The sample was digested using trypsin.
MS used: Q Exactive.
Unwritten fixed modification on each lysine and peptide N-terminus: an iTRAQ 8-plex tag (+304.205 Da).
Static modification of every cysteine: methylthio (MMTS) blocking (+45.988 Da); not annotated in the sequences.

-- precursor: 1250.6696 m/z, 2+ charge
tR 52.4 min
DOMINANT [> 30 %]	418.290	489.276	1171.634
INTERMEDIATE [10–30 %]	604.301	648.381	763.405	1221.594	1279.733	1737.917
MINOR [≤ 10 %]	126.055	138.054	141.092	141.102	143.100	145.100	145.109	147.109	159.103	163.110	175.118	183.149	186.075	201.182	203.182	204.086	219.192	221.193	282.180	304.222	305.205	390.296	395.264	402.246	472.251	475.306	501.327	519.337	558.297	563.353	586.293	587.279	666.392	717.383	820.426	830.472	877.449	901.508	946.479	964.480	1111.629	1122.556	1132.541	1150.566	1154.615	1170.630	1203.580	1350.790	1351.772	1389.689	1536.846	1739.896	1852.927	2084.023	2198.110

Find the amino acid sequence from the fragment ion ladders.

With m/z 1250.6696 and charge 2+, the precursor has a neutral mass of 2499.325 Da.

y series, read from the C-terminus, starting from water plus a proton (19.018):
y1 175.118: +156.100 = R
y 402.246: +227.128 = maybe A + R, or L/I + N, or Q + V; order not shown
y 489.276: +87.030 = S
y 604.301: +115.025 = a gap consistent with D
y 717.383: +113.082 = L/I
y 830.472: +113.089 = L/I
y 901.508: +71.036 = A
y 1111.629: +210.121 = maybe L/I + P; order not shown
y 1279.733: +168.104 = maybe A + P; order not shown
y 1350.790: +71.057 = A
Remaining mass between the last y ion and MH+: 1149.54 = a gap, left open

Starting from a proton (1.007), the b series reads from the N-terminus:
b1 418.290: +417.283 = L/I with the terminal +304.21
b2 519.337: +101.047 = T
b3 648.381: +129.044 = E
b4 763.405: +115.024 = a gap consistent with D
b5 820.426: +57.021 = G
b6 877.449: +57.023 = G
b7 964.480: +87.031 = S
b8 1150.566: +186.086 = W
b9 1221.594: +71.028 = A
b11 1389.689: +168.095 = maybe A + P; order not shown

These steps get as far as LTE(115.024 Da)GGSWA(168.095 Da)(210.121 Da)ALL(115.025 Da)S(227.128 Da)R, leaving the gaps open. Leu and Ile weigh the same, so both are written L.

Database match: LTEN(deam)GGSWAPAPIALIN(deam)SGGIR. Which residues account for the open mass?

N(deam) accounts for the 115.024 gap (calc. 115.027).
PA accounts for the 168.095 gap (calc. 168.090).
PI accounts for the 210.121 gap (calc. 210.137).
N(deam) accounts for the 115.025 gap (calc. 115.027).
GGI accounts for the 227.128 gap (calc. 227.127).
Peptide mass: 2499.328 Da (calculated).

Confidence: high
Peak annotations: 175.118 [y1]; 402.246 [y4]; 489.276 [y5]; 604.301 [y6]; 717.383 [y7]; 830.472 [y8]; 901.508 [y9]; 1111.629 [y11]; 1279.733 [y13]; 1350.790 [y14]; 1536.846 [y15]; 1737.917 [y18]; 1852.927 [y19]; 418.290 [b1]; 519.337 [b2]; 648.381 [b3]; 763.405 [b4]; 820.426 [b5]; 877.449 [b6]; 964.480 [b7]; 1150.566 [b8]; 1221.594 [b9]; 1389.689 [b11]; 472.251 [y5-NH3]; 586.293 [y6-H2O]; 587.279 [y6-NH3]; 501.327 [b2-H2O]; 946.479 [b7-H2O]; 1132.541 [b8-H2O]; 1203.580 [b9-H2O]; 390.296 [a1]; 282.180 [internal API]; 395.264 [internal PIAL]; 563.353 [internal PAPIAL]